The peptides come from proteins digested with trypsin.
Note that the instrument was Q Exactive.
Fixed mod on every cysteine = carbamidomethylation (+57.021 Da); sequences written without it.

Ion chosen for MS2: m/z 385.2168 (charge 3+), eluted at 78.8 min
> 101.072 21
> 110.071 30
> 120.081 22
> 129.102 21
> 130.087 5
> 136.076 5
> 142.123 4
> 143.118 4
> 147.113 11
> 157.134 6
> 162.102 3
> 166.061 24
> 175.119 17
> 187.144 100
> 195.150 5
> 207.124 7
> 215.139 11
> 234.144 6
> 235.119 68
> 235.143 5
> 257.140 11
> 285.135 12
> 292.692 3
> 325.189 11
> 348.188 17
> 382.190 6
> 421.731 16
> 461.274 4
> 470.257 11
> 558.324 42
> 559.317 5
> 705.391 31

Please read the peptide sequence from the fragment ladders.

The precursor ion at m/z 385.2168 carries charge 3+, so its neutral mass is 1152.629 Da.

Series: y; read from: C-terminus; start: water plus a proton (19.018):
y1 147.113: +128.095 = K
y2 234.144: +87.031 = S
y3 348.188: +114.044 = N
y4 461.274: +113.086 = L/I
y5 558.324: +97.050 = P
y6 705.391: +147.067 = F
From: last y ion; to: whole peptide (MH+); difference: 448.24 = a gap of unknown composition

Reading, N- to C-terminus: (448.24 Da)FPLNSK (unresolved stretches are given as masses). L is written for L/I.

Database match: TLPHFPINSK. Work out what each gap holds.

448.24 Da is TLPH, whose residues add up to 448.243.
Calculated mass 1152.629 Da; observed 1152.629 Da.

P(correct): 0.99
Assignments:
* 110.071 = imm H
* 120.081 = imm F
* 129.102 = y1-H2O
* 130.087 = y1-NH3
* 147.113 = y1
* 187.144 = a2
* 207.124 = internal PH-CO
* 215.139 = b2
* 234.144 = y2
* 235.119 = internal PH
* 257.140 = internal HF-CO
* 285.135 = internal HF
* 325.189 = internal PIN
* 348.188 = y3
* 382.190 = internal PHF
* 421.731 = y7^2
* 461.274 = y4
* 470.257 = y8^2
* 558.324 = y5
* 705.391 = y6